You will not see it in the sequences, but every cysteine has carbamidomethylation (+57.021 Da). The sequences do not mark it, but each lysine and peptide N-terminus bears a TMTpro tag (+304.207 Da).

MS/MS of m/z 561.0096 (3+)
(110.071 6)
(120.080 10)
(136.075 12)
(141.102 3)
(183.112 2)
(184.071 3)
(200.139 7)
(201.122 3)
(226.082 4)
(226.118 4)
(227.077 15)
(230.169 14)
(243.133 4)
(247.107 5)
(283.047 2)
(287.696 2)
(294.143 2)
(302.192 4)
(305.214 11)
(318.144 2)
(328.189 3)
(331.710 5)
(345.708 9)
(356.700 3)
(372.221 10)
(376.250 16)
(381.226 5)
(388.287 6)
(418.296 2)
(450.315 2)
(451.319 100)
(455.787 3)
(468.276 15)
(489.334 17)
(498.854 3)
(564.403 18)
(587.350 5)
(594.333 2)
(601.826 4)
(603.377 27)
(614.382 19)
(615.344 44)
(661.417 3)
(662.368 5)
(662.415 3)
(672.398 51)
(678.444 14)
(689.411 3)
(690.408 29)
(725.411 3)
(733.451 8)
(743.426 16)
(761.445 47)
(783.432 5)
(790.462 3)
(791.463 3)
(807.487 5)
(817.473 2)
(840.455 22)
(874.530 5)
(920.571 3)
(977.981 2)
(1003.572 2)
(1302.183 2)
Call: ALNSALENIK
Certainty: 99%
Elemental formula: C62[13C]14H131N15[15N]4O22
Monoisotopic mass: 1680.0067 Da
Backbone bonds with an ion: 9 of 9
Neutral mass: 1680.007 Da
Peak annotations:
m/z 243.133: int(LE)
m/z 305.214: tag ion
m/z 376.250: b1
m/z 451.319: y1
m/z 489.334: b2
m/z 564.403: y2
m/z 603.377: b3
m/z 661.417: y3-NH3
m/z 662.415: a4
m/z 672.398: b4-H2O
m/z 678.444: y3
m/z 690.408: b4
m/z 733.451: a5
m/z 761.445: b5
m/z 790.462: y4-NH3
m/z 791.463: y4-NH3 isotope
m/z 807.487: y4
m/z 874.530: b6
m/z 920.571: y5
m/z 1003.572: b7

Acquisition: Peptides were produced with trypsin as the protease. Spectrometer: Orbitrap Exploris 480. Charge deconvolution was applied to those fragments whose charge was readable.